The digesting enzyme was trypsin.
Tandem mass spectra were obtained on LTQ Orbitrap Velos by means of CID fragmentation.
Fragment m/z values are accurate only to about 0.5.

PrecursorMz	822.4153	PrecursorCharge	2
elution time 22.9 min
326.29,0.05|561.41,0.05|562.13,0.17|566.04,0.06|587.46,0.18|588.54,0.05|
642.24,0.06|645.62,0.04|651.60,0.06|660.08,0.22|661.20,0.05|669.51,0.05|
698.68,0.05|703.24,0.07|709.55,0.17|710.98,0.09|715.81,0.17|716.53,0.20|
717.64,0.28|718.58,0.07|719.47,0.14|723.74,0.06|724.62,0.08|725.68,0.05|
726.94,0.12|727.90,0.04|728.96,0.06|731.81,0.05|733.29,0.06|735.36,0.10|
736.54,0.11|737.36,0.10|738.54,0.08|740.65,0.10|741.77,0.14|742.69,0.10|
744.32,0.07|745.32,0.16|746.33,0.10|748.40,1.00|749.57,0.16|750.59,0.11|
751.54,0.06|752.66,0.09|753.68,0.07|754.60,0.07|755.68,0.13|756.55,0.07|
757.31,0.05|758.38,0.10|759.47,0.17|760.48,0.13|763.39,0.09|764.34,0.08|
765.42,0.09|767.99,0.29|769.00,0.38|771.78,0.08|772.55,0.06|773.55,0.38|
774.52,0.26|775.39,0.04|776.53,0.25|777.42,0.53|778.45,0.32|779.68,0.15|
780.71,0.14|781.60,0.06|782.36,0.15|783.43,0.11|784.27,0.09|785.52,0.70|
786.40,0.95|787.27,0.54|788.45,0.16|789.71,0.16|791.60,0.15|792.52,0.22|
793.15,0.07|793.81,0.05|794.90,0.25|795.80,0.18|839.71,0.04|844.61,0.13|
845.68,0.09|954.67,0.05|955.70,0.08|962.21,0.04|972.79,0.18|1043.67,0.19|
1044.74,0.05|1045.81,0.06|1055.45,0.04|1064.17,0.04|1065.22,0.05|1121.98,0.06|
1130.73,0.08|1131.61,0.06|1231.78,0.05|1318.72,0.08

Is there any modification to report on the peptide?
None to report.

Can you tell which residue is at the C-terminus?
Lysine, K.

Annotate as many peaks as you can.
{"587.46": "y5", "716.53": "y6", "773.55": "y7", "844.61": "y8", "1043.67": "y10", "1130.73": "y11", "566.04": "y11^2+", "1231.78": "y12", "1318.72": "y13", "660.08": "y13^2+", "717.64": "y14^2+", "326.29": "b3", "954.67": "y9-H2O", "588.54": "y5 isotope", "1044.74": "y10 isotope", "1131.61": "y11 isotope"}

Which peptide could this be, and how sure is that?
PLDSTSAQAGEGVQRK, good, 90%

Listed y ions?
y5, y6, y7, y8, y10, y11, y12, y13 and y14.

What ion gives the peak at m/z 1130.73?
What appears at m/z 1130.73 is y11, namely the last 11 residues (SAQAGEGVQRK), charge 1+.